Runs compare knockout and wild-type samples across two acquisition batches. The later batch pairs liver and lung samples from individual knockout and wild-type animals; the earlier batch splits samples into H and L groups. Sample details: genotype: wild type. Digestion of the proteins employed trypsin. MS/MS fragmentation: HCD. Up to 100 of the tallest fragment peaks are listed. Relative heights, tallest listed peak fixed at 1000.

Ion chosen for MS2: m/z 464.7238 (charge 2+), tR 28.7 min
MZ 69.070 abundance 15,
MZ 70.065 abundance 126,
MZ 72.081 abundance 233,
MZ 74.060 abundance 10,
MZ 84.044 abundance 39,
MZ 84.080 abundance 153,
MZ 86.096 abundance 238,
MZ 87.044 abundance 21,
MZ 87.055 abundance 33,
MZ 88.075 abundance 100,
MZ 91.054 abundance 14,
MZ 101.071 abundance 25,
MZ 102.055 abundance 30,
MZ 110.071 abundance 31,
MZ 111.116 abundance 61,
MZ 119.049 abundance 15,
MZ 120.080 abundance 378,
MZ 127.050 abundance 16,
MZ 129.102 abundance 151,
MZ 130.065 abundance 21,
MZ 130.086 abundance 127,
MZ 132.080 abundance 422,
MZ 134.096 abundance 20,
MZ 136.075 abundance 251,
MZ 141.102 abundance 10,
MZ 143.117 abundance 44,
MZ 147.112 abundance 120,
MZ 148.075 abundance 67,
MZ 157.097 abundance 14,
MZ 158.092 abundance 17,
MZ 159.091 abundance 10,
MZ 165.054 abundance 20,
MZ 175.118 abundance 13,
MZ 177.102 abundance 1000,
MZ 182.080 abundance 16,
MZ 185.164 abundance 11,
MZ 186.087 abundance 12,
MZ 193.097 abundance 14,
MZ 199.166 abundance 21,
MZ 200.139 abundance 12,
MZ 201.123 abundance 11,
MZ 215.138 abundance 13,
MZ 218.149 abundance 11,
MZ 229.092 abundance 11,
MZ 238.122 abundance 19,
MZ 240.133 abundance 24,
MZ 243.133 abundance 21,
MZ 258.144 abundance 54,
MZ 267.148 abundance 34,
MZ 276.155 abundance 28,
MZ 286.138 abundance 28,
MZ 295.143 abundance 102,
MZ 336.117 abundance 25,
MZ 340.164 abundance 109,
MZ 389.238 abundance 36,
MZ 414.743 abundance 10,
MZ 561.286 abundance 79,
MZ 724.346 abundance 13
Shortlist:
  [Carbamidomethyl]-FYGDLEK (more likely than not)
Precursor neutral mass: 927.433 Da
Assigned peaks: 177.102 a1; 120.080 Imm-F; 136.075 Imm-Y; 86.096 Imm-L/I; 84.080 Imm-K-NH3; 129.102 y1-H2O; 130.086 y1-NH3; 147.112 y1; 340.164 a2; 561.286 y5; 258.144 y2-H2O; 84.044 Imm-E-H2O; 389.238 y3; 102.055 Imm-E; 286.138 internal GDL; 276.155 y2; 336.117 internal YGD; 243.133 internal LE; 215.138 internal LE-CO; 724.346 y6